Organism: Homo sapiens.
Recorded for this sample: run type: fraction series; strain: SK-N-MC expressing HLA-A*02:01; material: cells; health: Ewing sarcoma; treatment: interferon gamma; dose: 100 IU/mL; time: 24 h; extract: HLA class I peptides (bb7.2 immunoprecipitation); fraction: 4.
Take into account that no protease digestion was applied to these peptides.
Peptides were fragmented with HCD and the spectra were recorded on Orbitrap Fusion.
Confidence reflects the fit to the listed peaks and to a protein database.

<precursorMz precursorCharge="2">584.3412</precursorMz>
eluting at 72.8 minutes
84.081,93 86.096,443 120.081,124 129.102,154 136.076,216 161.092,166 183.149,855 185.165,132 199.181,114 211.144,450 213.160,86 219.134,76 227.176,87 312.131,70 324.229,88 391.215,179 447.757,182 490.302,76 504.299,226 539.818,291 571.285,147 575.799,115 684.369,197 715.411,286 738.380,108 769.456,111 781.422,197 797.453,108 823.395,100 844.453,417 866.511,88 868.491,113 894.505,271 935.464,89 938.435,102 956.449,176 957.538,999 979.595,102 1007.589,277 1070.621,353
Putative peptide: PLLEGRDLLAA - 99%
PTMs: none
Cleavages seen: 8 of 10
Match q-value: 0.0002
Neutral mass: 1166.668 Da
Order taken from the database: G5-D7
Fragment assignments: 161.092 = y2; 715.411 = y7; 844.453 = y8; 957.538 = y9; 1070.621 = y10; 211.144 = b2; 324.229 = b3; 781.422 = b7; 391.215 = b7^2+; 894.505 = b8; 447.757 = b8^2+; 1007.589 = b9; 504.299 = b9^2+; 539.818 = b10^2+; 183.149 = a2; 866.511 = a8; 979.595 = a9; 199.181 = int(LL-CO); 227.176 = int(LL); 86.096 = imm. L/I